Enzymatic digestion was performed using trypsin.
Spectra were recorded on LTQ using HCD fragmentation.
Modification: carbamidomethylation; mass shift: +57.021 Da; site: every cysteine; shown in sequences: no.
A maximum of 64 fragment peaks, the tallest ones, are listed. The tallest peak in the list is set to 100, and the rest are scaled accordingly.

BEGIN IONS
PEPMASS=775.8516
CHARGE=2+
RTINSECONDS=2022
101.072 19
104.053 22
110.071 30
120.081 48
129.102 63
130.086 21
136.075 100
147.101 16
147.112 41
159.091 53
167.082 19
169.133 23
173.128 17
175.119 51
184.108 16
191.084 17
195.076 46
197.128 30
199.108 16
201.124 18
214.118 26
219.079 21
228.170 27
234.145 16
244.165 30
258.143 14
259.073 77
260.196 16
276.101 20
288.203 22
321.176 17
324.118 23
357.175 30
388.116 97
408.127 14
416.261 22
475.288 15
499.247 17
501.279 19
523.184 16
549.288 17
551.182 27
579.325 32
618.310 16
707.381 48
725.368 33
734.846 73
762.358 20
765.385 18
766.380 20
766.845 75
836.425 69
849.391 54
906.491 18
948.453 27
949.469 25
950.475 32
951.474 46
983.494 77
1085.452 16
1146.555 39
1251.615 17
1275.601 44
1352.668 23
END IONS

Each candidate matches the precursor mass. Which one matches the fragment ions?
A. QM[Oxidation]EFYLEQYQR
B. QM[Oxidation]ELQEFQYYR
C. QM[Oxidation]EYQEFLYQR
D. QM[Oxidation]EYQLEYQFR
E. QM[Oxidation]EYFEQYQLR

The answer is QM[Oxidation]EYFEQYQLR, option E. Count the b and y ions that match: 6 for A, 4 for B, 7 for C, 5 for D and 10 for E.

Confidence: 0.99
Peak annotations:
- 101.072: a1
- 104.053: imm. M
- 120.081: imm. F
- 136.075: imm. Y
- 175.119: y1
- 259.073: b2-NH3
- 276.101: b2
- 288.203: y2
- 388.116: b3-NH3
- 416.261: y3
- 551.182: b4-NH3
- 579.325: y4
- 707.381: y5
- 766.845: precursor-H2O++
- 836.425: y6
- 983.494: y7
- 1146.555: y8
- 1275.601: y9